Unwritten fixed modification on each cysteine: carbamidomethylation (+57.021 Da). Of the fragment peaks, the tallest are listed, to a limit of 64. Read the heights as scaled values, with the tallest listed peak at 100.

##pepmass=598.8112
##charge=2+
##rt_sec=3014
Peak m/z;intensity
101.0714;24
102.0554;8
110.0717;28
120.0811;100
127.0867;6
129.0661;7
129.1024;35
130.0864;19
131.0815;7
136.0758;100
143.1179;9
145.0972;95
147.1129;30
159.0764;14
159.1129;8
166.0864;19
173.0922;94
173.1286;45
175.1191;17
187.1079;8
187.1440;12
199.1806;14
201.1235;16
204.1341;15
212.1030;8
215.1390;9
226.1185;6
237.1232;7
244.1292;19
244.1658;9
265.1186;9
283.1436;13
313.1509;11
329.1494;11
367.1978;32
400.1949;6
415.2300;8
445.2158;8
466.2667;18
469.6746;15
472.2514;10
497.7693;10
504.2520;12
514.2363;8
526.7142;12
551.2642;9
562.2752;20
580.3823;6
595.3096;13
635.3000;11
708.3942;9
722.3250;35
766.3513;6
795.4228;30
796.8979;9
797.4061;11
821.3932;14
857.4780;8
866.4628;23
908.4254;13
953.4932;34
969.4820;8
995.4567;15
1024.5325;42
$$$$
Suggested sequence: TAASASLEVYGK
Estimated confidence: 99%
Modifications: none
Formula: C52H85N13O19
Calculated monoisotopic mass: 1195.6085 Da
Precursor mass error: -0.5 ppm
Matched intensity: 57%
Protein match: Ammonium transporter Rh type C (RHCG, Q9UBD6)
Species: Homo sapiens
Residues the ladder does not order: T1-A2
Ions assigned:
ion	m/z
Imm-E	102.0554
y(1)-H2O	129.1024
y(1)-NH3	130.0864
internal AS-CO	131.0815
Imm-Y	136.0758
a(2)	145.0972
y(1)	147.1129
internal AS	159.0764
b(2)	173.0922
internal SL-CO	173.1286
y(2)-NH3	187.1079
internal SL	201.1235
y(2)	204.1341
b(3)-H2O	226.1185
b(3)	244.1292
b(4)-H2O	313.1509
y(3)	367.1978
y(4)	466.2667
y(10)-NH3++	504.2520
y(5)	595.3096
y(6)	708.3942
y(7)	795.4228
y(8)	866.4628
y(9)	953.4932
y(10)	1024.5325

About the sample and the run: Organism: Homo sapiens. Sample conditions: material: saliva; clinical group: healthy; fraction: 1. For these spectra the fragmentation method was HCD.